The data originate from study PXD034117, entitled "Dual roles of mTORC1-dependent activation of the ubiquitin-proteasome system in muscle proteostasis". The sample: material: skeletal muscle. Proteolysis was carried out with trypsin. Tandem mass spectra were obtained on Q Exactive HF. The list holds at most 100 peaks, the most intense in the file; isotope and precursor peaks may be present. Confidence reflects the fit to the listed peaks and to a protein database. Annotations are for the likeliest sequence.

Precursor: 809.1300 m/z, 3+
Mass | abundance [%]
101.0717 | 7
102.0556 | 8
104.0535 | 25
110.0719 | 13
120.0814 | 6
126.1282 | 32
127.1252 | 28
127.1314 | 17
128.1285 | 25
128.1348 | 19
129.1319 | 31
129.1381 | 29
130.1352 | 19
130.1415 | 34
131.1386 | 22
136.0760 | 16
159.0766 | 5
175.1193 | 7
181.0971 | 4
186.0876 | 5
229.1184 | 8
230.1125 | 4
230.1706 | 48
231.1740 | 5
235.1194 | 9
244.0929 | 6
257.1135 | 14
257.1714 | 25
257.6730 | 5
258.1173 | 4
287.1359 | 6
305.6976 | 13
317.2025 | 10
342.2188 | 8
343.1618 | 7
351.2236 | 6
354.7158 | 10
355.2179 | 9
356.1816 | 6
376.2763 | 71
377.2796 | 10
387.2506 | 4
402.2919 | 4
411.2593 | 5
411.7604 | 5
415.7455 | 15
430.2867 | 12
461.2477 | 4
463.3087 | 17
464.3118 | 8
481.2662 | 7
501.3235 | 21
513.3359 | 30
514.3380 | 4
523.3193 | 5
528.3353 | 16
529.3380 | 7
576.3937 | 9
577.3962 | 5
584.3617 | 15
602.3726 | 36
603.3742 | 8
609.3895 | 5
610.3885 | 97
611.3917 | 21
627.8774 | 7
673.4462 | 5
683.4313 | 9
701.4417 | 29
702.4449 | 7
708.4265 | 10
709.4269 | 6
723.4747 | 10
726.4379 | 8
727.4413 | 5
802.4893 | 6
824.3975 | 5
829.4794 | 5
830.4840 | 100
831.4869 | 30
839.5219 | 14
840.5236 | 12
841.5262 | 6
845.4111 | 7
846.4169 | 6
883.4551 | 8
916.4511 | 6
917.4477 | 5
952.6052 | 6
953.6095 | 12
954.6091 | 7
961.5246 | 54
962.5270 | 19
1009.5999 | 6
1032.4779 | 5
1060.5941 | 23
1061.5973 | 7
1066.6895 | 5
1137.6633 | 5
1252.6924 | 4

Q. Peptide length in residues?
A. The peptide is 19 residues long.

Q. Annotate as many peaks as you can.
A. 376.2763 y1, 513.3359 y2, 257.1714 y2++, 610.3885 y3, 305.6976 y3++, 723.4747 y4, 1009.5999 y7, 1137.6633 y9, 1252.6924 y10, 317.2025 b1, 430.2867 b2, 501.3235 b3, 602.3726 b4, 701.4417 b5, 830.4840 b6, 961.5246 b7, 1060.5941 b8, 584.3617 b4-H2O, 683.4313 b5-H2O, 402.2919 a2, 673.4462 a5, 802.4893 a6, 159.0766 TG internal, 186.0876 GQ internal, 229.1184 VE internal, 230.1125 GAT internal, 235.1194 PH internal, 244.0929 DGA internal, 287.1359 TGQ internal, 101.0717 imm. Q, 102.0556 imm. E, 104.0535 imm. M, 110.0719 imm. H, 230.1706 tag ion, 126.1282 reporter, 127.1252 reporter, 127.1314 reporter, 128.1285 reporter, 128.1348 reporter, 129.1319 reporter, 129.1381 reporter, 130.1352 reporter, 130.1415 reporter, 131.1386 reporter, 231.1740 tag ion 13C, 257.6730 y2++ 13C, 377.2796 y1 13C, 514.3380 y2 13C, 603.3742 b4 13C, 611.3917 y3 13C, 702.4449 b5 13C, 831.4869 b6 13C, 962.5270 b7 13C, 1061.5973 b8 13C

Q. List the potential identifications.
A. (tmt)-SIATVEMVIDGATGQLPHK(tmt) - 90%
Apparently also in the isolation window: (tmt)-IGQPTLLLYVDAGAETM(ox)TQR (3+, m/z 808.10): 175.1193 y1, 528.3353 b3, 726.4379 b5, 839.5219 b6, 952.6052 b7